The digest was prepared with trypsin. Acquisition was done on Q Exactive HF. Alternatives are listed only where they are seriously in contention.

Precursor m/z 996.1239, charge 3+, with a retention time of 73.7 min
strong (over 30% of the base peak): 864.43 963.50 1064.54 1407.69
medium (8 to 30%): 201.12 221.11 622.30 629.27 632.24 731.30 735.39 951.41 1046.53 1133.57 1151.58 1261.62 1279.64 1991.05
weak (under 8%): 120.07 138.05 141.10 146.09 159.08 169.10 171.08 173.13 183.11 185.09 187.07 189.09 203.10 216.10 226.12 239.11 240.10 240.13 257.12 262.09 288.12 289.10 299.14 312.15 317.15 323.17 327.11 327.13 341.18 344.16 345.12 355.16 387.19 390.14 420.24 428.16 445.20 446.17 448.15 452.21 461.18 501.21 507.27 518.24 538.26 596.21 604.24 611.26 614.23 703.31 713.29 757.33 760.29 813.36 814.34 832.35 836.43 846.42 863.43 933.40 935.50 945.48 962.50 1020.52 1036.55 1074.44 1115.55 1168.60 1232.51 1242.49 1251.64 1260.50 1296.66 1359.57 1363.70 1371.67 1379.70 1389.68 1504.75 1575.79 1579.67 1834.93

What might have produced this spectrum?
[+304.2071]-DSDLEVTSQQPAATC[+57.0215]QPSC[+57.0215]TGEVTT (prob. 0.99)

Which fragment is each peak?
120.07 is y1 | 221.11 is y2 | 951.41 is y9 | 1579.67 is y15 | 420.24 is b1 | 507.27 is b2 | 622.30 is b3 | 735.39 is b4 | 864.43 is b5 | 963.50 is b6 | 1064.54 is b7 | 1151.58 is b8 | 1279.64 is b9 | 1407.69 is b10 | 1504.75 is b11 | 1575.79 is b12 | 203.10 is y2-H2O | 933.40 is y9-H2O | 846.42 is b5-H2O | 945.48 is b6-H2O | 1046.53 is b7-H2O | 1133.57 is b8-H2O | 1261.62 is b9-H2O | 1389.68 is b10-H2O | 836.43 is a5 | 935.50 is a6 | 1036.55 is a7 | 1251.64 is a9 | 1379.70 is a10 | 141.10 is int. PA-CO | 159.08 is int. TG | 169.10 is int. PA | 171.08 is int. TS-H2O | 173.13 is int. VT-CO | 183.11 is int. VT-H2O | 185.09 is int. PS | 187.07 is int. GE | 189.09 is int. TS | 201.12 is int. VT | 216.10 is int. SQ | 226.12 is int. QP | 240.13 is int. PAA | 257.12 is int. QQ | 262.09 is int. TC[+57.0215] | 288.12 is int. TGE | 289.10 is int. C[+57.0215]Q | 299.14 is int. TSQ-H2O | 317.15 is int. TSQ | 327.11 is int. PSC[+57.0215]-H2O | 341.18 is int. PAAT | 344.16 is int. SQQ | 345.12 is int. PSC[+57.0215] | 387.19 is int. TGEV | 390.14 is int. TC[+57.0215]Q | 445.20 is int. TSQQ | 446.17 is int. PSC[+57.0215]T | 448.15 is int. C[+57.0215]TGE | 461.18 is int. ATC[+57.0215]Q | 501.21 is int. PAATC[+57.0215] | 629.27 is int. PAATC[+57.0215]Q | 632.24 is int. PSC[+57.0215]TGE

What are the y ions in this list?
y1, y2, y9 and y15.

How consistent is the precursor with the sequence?
Against the calculated m/z of 996.1241, the error is -0.2 ppm.

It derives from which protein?
C2 calcium-dependent domain containing 5 (C2cd5, A0ABK0LND7), residues 1087 to 1111.